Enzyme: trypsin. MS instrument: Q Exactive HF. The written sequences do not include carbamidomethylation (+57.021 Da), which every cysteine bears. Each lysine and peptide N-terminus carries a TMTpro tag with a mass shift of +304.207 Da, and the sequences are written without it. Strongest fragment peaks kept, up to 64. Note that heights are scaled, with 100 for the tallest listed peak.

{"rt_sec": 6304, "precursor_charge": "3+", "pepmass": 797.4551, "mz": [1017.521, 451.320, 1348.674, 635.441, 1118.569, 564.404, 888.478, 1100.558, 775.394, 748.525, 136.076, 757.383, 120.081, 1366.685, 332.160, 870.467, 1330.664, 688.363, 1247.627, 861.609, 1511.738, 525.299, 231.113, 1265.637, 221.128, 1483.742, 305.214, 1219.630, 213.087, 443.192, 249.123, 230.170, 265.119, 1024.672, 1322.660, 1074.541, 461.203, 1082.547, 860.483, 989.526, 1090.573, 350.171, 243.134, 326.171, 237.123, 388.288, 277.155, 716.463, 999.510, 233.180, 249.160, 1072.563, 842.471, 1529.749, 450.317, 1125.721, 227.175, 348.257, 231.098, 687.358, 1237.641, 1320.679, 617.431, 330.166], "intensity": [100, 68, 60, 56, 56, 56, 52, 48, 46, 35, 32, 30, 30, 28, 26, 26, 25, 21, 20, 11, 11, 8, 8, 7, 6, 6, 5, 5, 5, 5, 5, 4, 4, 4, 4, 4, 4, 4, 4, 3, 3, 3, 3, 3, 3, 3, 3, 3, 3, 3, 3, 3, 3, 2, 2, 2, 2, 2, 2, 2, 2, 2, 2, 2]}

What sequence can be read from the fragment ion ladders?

Precursor m/z = 797.4551, charge = 3+, neutral mass = 2389.343 Da.

In the y series, reading runs from the C-terminus and begins at water plus a proton (19.018):
y1 451.320: +432.302 = K(+304.21)
y2 564.404: +113.084 = L/I
y3 635.441: +71.037 = A
y4 748.525: +113.084 = L/I
y5 861.609: +113.084 = L/I
y6 1024.672: +163.063 = Y
y7 1125.721: +101.049 = T
Step from the final y ion to the whole peptide (MH+): 1264.63 = a stretch that the mass alone does not identify

b ladder as read from the N-terminus, with a proton (1.007) as the base:
b2 525.299: +524.292 = possibly G + Y, after taking off the terminal +304.21 (order not shown)
b3 688.363: +163.064 = Y
b4 775.394: +87.031 = S
b5 888.478: +113.084 = L/I
b6 1017.521: +129.043 = E
b7 1118.569: +101.048 = T
b8 1265.637: +147.068 = F
b9 1366.685: +101.048 = T
b10 1529.749: +163.064 = Y

Putting the steps together: <524.292>YSLETFTYLLALK. This is not a full sequence. Leu and Ile weigh the same, so both are written L.

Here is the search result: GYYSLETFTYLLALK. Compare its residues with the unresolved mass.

Gap 524.292 -> [+304.2071]-GY (524.292)
The peptide's calculated mass is 2389.343 Da.

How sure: 0.99
Assigned peaks:
120.081 imm(F)
136.076 imm(Y)
213.087 internal-ET-H2O
221.128 internal-TF-CO
227.175 internal-LL
231.098 internal-ET
231.113 internal-TF-H2O
237.123 internal-TY-CO
243.134 internal-LE
249.123 internal-TF
249.160 internal-YL-CO
265.119 internal-TY
277.155 internal-YL
305.214 cleaved tag
330.166 internal-SLE
332.160 internal-TFT-H2O
350.171 internal-TFT
451.320 y1
525.299 b2
564.404 y2
617.431 y3-H2O
635.441 y3
688.363 b3
748.525 y4
757.383 b4-H2O
775.394 b4
860.483 a5
861.609 y5
870.467 b5-H2O
888.478 b5
989.526 a6
999.510 b6-H2O
1017.521 b6
1024.672 y6
1090.573 a7
1100.558 b7-H2O
1118.569 b7
1125.721 y7
1237.641 a8
1247.627 b8-H2O
1265.637 b8
1348.674 b9-H2O
1366.685 b9
1511.738 b10-H2O
1529.749 b10